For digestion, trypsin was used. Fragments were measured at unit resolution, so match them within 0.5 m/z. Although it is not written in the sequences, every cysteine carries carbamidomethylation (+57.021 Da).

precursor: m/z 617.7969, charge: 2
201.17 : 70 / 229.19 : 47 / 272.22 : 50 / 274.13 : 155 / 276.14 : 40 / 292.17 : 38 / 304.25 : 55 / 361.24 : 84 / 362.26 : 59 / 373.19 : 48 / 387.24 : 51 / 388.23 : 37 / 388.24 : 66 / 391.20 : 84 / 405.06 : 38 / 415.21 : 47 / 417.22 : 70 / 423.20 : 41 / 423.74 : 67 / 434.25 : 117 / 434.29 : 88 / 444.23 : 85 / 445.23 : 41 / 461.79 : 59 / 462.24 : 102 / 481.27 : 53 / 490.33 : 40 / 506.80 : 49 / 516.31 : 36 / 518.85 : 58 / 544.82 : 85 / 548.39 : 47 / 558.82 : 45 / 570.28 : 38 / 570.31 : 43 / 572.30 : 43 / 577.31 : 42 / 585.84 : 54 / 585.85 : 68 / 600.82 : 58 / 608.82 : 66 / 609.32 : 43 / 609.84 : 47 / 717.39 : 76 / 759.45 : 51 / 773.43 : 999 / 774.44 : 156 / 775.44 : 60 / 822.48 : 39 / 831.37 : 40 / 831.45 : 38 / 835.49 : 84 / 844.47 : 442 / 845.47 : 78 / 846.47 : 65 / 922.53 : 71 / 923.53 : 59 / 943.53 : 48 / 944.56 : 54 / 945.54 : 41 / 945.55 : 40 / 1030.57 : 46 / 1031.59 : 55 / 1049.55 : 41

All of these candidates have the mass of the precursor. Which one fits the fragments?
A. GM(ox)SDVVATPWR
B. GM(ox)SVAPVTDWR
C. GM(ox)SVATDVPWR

B fits best.

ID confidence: firm, 99%
Peak annotations: 274.13 = b3-H2O, 292.17 = b3, 361.24 = y2, 373.19 = b4-H2O, 387.24 = y6^2, 391.20 = b4, 434.25 = a5, 444.23 = b5-H2O, 462.24 = b5, 577.31 = y4, 759.45 = b8, 773.43 = y6, 774.44 = y6 13C, 844.47 = y7, 845.47 = y7 13C, 943.53 = y8, 1030.57 = y9